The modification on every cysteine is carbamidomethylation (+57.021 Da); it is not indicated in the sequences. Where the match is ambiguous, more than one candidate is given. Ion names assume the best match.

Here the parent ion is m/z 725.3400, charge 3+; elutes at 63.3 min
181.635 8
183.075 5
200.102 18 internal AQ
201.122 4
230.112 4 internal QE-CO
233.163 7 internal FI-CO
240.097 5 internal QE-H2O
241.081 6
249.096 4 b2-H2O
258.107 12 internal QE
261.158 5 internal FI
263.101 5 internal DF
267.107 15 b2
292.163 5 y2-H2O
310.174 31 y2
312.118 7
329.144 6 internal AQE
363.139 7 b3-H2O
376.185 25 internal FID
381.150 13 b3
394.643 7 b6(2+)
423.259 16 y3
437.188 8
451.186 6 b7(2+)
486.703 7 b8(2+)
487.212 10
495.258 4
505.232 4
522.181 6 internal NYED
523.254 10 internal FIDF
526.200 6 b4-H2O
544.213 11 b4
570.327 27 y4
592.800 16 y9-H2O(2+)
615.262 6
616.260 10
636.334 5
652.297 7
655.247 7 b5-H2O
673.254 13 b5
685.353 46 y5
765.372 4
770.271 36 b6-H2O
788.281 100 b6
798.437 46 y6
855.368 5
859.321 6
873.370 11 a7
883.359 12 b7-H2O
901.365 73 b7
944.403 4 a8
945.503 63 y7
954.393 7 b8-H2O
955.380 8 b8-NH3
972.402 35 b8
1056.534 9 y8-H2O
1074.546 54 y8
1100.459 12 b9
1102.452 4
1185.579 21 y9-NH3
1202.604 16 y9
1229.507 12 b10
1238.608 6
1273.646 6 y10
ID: EHNYEDIAQEFIDFIYK (near certain)
Modifications: none | Mass error: -1.0 ppm | Share of listed intensity explained: 89% | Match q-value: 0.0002 | Measured neutral mass: 2172.998 Da | Specificity: one end was not made by the enzyme

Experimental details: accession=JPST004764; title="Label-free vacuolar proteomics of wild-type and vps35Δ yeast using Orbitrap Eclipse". The sample originates from Saccharomyces cerevisiae. Conditions of this sample: strain: BY4741; material: isolated vacuoles; genotype: wild type; time: stationary phase. Proteolysis: trypsin. Spectra were acquired by HCD fragmentation; the instrument was Orbitrap Eclipse.